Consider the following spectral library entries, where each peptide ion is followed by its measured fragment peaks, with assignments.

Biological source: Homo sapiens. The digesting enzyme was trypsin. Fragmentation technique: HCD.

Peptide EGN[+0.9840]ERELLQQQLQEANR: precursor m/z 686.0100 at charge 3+
129.066	5	?
129.102	16	?
136.076	22	?
146.092	7	?
175.119	14	y1
201.123	5	?
225.123	6	?
239.114	5	?
240.097	27	?
242.150	18	internal LQ
257.125	16	internal QQ
289.161	11	y2
300.148	7	y5-18^2+
325.185	5	?
353.180	6	?
355.068	6	?
356.069	6	?
359.029	16	?
360.196	32	y3
368.157	8	?
372.227	5	?
429.087	7	?
430.089	20	?
484.747	6	y8-18^2+
489.240	56	y4
548.782	5	y9-18^2+
549.276	7	?
578.335	6	?
578.834	17	?
599.290	7	y5-18
600.278	15	y5-17
617.298	100	y5
646.329	15	?
655.286	27	?
656.281	5	?
663.822	6	b11^2+
698.268	18	b6-18
730.382	98	y6
740.344	16	?
769.427	6	?
811.354	62	b7-18
829.367	27	b7
841.415	17	y7-17
853.419	5	?
854.432	13	?
858.439	45	y7
915.459	6	?
924.440	51	b8-18
935.972	7	?
941.454	5	b16^2+
942.448	53	b8
961.389	5	?
969.471	13	y8-17
986.498	45	y8
1024.559	5	?
1052.501	23	b9-18
1070.516	21	b9
1097.536	6	y9-17
1115.558	6	?
1155.657	7	?
1180.574	5	?
1186.570	6	?
1198.588	10	?
1199.561	7	?
P(correct): 0.90